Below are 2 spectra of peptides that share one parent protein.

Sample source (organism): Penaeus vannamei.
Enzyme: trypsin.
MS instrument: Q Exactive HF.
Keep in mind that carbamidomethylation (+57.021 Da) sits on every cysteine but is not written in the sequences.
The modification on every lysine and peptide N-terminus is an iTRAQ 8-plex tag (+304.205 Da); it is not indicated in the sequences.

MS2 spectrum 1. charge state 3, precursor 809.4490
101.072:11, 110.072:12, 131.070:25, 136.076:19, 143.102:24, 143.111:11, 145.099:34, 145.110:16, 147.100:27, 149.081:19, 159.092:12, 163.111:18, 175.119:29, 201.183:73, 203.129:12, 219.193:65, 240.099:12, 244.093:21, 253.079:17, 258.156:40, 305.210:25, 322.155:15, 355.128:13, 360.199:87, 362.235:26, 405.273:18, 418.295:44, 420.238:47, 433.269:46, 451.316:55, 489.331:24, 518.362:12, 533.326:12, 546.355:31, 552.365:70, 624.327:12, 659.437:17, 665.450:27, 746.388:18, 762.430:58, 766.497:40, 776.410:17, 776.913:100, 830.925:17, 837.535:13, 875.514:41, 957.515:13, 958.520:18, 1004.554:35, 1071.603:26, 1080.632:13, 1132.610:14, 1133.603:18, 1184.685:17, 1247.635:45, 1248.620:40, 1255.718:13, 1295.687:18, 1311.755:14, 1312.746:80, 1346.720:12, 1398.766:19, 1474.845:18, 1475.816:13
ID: LASGEIEQDVENATLTK [almost certain]
Fragment annotation:
* 552.365 = y2
* 762.430 = b5
* 451.316 = y1
* 1247.635 = b9
* 418.295 = b1
* 875.514 = b6
* 766.497 = y4
* 1004.554 = b7
* 665.450 = y3
* 305.210 = tag ion
* 489.331 = b2
* 776.410 = y11²⁺
* 1132.610 = b8
* 837.535 = y5
* 1080.632 = y7
* 1346.720 = b10
* 101.072 = imm Q

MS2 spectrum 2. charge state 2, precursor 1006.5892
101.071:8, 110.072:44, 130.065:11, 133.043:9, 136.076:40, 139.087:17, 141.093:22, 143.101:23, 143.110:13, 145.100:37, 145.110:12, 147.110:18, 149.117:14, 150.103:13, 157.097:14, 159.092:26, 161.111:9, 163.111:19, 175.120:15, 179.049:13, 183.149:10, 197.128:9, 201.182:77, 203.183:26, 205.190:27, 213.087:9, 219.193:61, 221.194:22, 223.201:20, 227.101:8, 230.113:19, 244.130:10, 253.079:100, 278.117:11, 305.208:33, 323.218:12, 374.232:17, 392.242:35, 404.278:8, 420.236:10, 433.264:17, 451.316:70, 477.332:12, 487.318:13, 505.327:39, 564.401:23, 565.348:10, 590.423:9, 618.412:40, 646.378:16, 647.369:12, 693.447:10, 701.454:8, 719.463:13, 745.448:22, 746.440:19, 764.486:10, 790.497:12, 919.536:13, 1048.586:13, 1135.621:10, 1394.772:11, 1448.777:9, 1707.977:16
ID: SLITAEESLAELK [almost certain]
Fragment annotation:
* 451.316 = y1
* 618.412 = b3
* 505.327 = b2
* 392.242 = b1
* 564.401 = y2
* 1048.586 = b7
* 919.536 = b6
* 719.463 = b4
* 487.318 = b2-H2O
* 477.332 = a2
* 790.497 = b5
* 647.369 = y9²⁺
* 1394.772 = y10
* 764.486 = y4
* 1135.621 = b8
* 693.447 = y3
* 1448.777 = b11
* 590.423 = a3
* 701.454 = b4-H2O

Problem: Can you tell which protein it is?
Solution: MICOS complex subunit MIC60 (C7M84_014156, A0A423SUD5).

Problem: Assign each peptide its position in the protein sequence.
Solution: LASGEIEQDVENATLTK (220-236), SLITAEESLAELK (333-345).

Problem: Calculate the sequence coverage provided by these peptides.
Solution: 30 out of 732 residues (4%).